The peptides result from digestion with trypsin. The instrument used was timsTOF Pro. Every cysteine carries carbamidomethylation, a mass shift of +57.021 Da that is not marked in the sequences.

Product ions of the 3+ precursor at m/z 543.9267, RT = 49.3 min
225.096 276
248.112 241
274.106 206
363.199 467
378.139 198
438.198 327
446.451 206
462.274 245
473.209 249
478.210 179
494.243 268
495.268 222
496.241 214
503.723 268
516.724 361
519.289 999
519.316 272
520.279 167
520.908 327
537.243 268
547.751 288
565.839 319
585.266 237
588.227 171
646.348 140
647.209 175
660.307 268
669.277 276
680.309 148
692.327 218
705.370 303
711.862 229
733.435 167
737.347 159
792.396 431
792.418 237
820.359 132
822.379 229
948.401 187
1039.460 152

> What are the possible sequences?
QEHVWGTSWGVSTR, probability 0.90

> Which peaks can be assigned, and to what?
519.289: y5
363.199: y3
792.396: y7
705.370: y6
494.243: b4
462.274: y4
378.139: b3-NH3
737.347: b6
680.309: b5
820.359: b7-H2O

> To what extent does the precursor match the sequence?
The m/z should be 543.9305 in theory, so the error is -6.9 ppm.

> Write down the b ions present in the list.
b4, b5 and b6.

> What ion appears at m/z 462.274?
The ion y4 accounts for m/z 462.274: the last 4 residues (VSTR), charge 1+.

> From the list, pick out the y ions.
y3, y4, y5, y6 and y7.